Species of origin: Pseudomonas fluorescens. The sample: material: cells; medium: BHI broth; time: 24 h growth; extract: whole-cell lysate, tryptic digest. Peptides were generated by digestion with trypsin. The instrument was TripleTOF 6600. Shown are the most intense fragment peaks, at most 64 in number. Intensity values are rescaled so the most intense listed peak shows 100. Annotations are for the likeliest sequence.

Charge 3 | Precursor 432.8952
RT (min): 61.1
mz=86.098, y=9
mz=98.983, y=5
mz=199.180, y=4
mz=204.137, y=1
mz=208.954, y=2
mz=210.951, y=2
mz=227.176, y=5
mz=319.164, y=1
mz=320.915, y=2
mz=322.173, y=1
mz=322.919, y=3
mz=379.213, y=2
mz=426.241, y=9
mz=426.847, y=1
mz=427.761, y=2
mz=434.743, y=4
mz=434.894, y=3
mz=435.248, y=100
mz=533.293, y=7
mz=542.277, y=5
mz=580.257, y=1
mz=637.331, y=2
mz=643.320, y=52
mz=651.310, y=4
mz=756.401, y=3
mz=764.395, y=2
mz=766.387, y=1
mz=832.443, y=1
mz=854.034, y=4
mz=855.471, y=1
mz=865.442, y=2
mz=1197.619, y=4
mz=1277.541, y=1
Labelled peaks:
| m/z | ion |
|---|---|
| 204.137 | y2 +GK |
| 319.164 | y3 +D |
| 533.293 | y5 +TI |
| 832.443 | y8 +DAI |
| 1197.619 | y11 +DLH |
| 651.310 | b6 |
| 764.395 | b7 +I |
| 865.442 | b8 +T |
| 86.098 | Imm-L/I |
Assignment: VDLHDAITIDGK (strong, 90%)
Theoretical neutral mass: 1295.6721 Da
Matched intensity: 13%
Bonds covered: 7 of 11
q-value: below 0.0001
Neutral mass: 1295.664 Da